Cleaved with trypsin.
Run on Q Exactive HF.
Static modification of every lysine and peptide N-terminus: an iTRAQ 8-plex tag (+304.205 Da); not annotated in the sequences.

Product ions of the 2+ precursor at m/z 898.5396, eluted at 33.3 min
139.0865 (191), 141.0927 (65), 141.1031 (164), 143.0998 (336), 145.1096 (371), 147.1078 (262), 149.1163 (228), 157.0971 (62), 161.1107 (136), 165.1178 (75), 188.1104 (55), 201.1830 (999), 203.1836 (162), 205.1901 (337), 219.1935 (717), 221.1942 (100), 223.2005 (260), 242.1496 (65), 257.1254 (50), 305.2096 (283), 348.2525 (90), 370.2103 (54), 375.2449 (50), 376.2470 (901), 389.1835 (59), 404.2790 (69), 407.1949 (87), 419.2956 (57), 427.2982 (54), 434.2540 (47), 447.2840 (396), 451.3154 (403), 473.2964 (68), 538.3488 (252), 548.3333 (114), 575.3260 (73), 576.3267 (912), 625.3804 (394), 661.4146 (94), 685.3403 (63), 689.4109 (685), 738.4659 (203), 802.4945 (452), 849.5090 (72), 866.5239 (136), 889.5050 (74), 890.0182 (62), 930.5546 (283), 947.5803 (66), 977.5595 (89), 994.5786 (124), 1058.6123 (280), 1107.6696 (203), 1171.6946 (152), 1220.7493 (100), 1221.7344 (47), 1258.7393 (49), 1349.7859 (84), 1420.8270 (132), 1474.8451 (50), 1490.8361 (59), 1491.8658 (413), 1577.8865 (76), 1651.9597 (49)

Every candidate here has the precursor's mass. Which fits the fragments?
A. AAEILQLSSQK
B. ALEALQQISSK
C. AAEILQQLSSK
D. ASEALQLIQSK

C, sequence AAEILQQLSSK.

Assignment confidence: 99%
Assignments:
| m/z | ion |
|---|---|
| 242.1496 | internal-LQ |
| 257.1254 | internal-QQ |
| 305.2096 | intact tag |
| 348.2525 | a1 |
| 370.2103 | internal-LQQ |
| 376.2470 | b1 |
| 419.2956 | a2 |
| 447.2840 | b2 |
| 451.3154 | y1 |
| 538.3488 | y2 |
| 548.3333 | a3 |
| 576.3267 | b3 |
| 625.3804 | y3 |
| 661.4146 | a4 |
| 689.4109 | b4 |
| 738.4659 | y4 |
| 802.4945 | b5 |
| 866.5239 | y5 |
| 890.0182 | prec-NH3++ |
| 930.5546 | b6 |
| 977.5595 | y6-NH3 |
| 994.5786 | y6 |
| 1058.6123 | b7 |
| 1107.6696 | y7 |
| 1171.6946 | b8 |
| 1220.7493 | y8 |
| 1258.7393 | b9 |
| 1349.7859 | y9 |
| 1420.8270 | y10 |